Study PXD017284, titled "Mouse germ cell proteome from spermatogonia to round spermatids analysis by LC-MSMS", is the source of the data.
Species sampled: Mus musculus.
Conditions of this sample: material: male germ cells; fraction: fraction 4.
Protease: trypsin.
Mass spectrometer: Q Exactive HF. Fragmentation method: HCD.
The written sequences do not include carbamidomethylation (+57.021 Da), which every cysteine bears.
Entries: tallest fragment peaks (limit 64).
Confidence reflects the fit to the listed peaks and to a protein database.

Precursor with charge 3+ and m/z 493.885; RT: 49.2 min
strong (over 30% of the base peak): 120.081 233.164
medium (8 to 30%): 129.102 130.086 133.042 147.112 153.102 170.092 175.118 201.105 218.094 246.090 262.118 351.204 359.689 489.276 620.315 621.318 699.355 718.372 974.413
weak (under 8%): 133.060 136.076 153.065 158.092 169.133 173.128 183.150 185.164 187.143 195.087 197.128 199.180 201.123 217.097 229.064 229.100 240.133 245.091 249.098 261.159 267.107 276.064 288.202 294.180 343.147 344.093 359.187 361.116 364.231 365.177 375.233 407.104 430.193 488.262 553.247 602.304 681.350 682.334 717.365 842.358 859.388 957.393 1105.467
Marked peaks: 147.112: y1 | 294.180: y2 | 351.204: y3 | 488.262: y4 | 602.304: y5 | 699.355: y6 | 859.388: y7 | 430.193: y7^2 | 974.413: y8 | 261.159: b2 | 129.102: y1-H2O | 130.086: y1-NH3 | 682.334: y6-NH3 | 842.358: y7-NH3 | 957.393: y8-NH3 | 233.164: a2 | 195.087: internal HG | 218.094: internal NM-CO | 246.090: internal NM | 262.118: internal FN | 276.064: internal DC | 361.116: internal NMD | 407.104: internal MDC | 553.247: internal PNHGF | 120.081: immonium F | 133.042: immonium C(cam)
Top candidate: LFNMDCPNHGFK (confidence 0.99)
PTMs: only the fixed ones | Elemental formula: C65H94N18O18S2 | Bond coverage: 9 of 11 | From protein: Lethal(3)malignant brain tumor-like protein 2 (L3mbtl2, P59178) | Position in protein: 526-537 | Species: Mus musculus